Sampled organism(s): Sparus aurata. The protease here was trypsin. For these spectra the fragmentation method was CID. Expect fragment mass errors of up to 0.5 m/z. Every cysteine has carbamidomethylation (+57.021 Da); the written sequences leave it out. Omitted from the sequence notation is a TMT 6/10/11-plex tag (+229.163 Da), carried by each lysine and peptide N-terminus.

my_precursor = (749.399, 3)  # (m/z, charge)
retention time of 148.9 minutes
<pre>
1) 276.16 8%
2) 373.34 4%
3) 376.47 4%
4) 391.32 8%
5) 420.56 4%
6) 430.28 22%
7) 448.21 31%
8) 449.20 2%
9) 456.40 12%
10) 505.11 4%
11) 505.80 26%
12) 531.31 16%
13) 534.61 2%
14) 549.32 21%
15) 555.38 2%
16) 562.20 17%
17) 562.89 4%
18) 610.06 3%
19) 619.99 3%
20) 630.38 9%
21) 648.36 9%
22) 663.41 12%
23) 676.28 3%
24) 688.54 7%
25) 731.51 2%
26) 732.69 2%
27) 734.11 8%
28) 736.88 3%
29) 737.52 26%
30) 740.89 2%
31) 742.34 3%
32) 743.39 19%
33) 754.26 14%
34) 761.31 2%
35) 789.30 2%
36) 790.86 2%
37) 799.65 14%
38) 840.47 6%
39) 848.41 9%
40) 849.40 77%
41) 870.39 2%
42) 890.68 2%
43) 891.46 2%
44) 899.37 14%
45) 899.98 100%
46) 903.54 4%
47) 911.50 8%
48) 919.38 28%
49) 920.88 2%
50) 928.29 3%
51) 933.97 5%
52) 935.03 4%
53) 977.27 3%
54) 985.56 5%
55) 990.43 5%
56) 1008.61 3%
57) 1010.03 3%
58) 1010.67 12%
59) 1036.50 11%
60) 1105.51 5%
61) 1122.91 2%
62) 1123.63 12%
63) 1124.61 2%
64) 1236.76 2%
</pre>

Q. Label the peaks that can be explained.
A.
276.16,y2+
391.32,y3+
448.21,y4+
549.32,y5+
648.36,y6+
1008.61,y9+
1123.63,y10+
1236.76,y11+
555.38,b3+
911.50,b7+
456.40,b7++
1010.67,b8+
619.99,b10++
663.41,b11++
849.40,b14++
899.98,b15++
1036.50,b18++
430.28,y4-H2O+
531.31,y5-H2O+
630.38,y6-H2O+
1105.51,y10-H2O+
562.20,y10++ or b9++
743.39,b12++ or y7-H2O+
449.20,y4+ 13C
1124.61,y10+ 13C

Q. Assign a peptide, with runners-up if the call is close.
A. {"DPITALAVIDSCIVTGDTR": "99%"}